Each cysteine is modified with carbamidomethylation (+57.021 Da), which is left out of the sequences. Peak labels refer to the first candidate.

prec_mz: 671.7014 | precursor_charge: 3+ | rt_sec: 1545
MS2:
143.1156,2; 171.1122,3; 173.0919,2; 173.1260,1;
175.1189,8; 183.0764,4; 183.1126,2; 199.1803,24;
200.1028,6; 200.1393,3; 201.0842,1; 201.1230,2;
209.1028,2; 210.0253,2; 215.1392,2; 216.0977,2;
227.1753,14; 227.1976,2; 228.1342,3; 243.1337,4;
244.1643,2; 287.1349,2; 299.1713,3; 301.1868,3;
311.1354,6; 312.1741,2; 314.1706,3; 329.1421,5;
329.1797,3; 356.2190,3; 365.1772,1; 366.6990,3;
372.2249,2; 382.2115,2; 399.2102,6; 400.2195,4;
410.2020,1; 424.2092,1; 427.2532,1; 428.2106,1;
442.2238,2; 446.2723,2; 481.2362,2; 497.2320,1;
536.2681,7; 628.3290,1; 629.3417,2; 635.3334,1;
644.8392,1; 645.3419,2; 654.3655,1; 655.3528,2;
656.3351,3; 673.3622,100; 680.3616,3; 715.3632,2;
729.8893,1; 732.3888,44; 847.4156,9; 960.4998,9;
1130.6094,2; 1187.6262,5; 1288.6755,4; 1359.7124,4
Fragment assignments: 175.1189 is y1 +R, 312.1741 is y2 +H, 399.2102 is y3 +S, 536.2681 is y4 +H, 635.3334 is y5 +V, 732.3888 is y6 +P, 366.6990 is y6(2+), 847.4156 is y7 +D, 424.2092 is y7(2+), 960.4998 is y8 +I, 1130.6094 is y10 +GI, 1187.6262 is y11 +G, 1288.6755 is y12 +T, 644.8392 is y12(2+), 1359.7124 is y13 +A, 680.3616 is y13(2+), 729.8893 is y14(2+) +V, 227.1753 is b2 +LL, 356.2190 is b3 +E, 427.2532 is b4 +A, 715.3632 is y6-17, 199.1803 is a2, 171.1122 is int VA, 173.0919 is int AT, 200.1028 is int AQ, 200.1393 is int QV-28, 215.1392 is int LE-28, 216.0977 is int TGG, 228.1342 is int QV, 243.1337 is int LE, 287.1349 is int ATGG, 299.1713 is int AQV, 314.1706 is int LEA, 329.1797 is int VATG, 400.2195 is int QVAT, 428.2106 is int EAQV, 645.3419 is y12(2+) iso1
Potential peptides:
- LLEAQVATGGIIDPVHSHR | 99%
Formula: C88H145N27O27; Monoisotopic mass: 2012.0803 Da; Mass error: +1.0 ppm; Explained intensity: 56%; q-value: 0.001; From protein: Plectin (Plec, Q9QXS1); Residues: 3608-3626; Organism: Mus musculus

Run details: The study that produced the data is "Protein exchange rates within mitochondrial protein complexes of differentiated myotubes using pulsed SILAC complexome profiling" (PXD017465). This one is from Mus musculus. Differentiated mouse C2C12 myotubes were pulse-labelled with heavy SILAC amino acids for 6 or 7 hours. Mitochondrial complexes were separated by blue native PAGE and the gel was cut into 48 slices, to measure protein exchange rates within mitochondrial complexes. Recorded for this sample: strain: C2C12; material: differentiated myotubes, mitochondrial fraction; treatment: pulsed SILAC heavy arginine and lysine; time: 6 hours labelling. Proteolytic enzyme: trypsin. Spectra were recorded on Q Exactive using HCD fragmentation.